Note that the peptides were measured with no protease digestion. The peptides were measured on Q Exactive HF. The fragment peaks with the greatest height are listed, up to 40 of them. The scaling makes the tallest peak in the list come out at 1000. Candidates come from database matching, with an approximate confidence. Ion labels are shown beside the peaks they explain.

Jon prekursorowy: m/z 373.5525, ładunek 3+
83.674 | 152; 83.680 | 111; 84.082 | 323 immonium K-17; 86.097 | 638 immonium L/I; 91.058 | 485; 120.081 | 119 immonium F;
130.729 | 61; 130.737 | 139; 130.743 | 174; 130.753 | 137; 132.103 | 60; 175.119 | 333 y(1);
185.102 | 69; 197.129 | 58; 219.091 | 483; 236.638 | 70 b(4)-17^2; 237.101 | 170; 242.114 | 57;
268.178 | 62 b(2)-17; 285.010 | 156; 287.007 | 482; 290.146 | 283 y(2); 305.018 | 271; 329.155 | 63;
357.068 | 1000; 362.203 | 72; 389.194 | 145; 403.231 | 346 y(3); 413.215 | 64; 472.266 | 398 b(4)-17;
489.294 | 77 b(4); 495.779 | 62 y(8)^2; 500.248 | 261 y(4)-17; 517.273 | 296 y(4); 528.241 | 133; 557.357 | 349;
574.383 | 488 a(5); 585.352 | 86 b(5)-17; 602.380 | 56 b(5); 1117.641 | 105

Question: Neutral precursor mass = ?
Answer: 1117.636 Da, from (m/z − 1.00728) × 3.

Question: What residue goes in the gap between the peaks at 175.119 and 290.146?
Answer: The peaks are 115.027 apart, matching aspartate (D) with residue mass 115.027.

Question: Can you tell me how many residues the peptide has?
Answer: The peptide is 9 residues long.

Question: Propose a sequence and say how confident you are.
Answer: KRFGLNIDR
Confidence: 0.99

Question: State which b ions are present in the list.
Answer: b4 and b5.

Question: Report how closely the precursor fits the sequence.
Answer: Using the theoretical m/z of 373.5525, one obtains an error of 0.0 ppm.

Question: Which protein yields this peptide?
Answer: NADH dehydrogenase [ubiquinone] iron-sulfur protein 5 (NDUFS5, O43920), residues 8 to 16.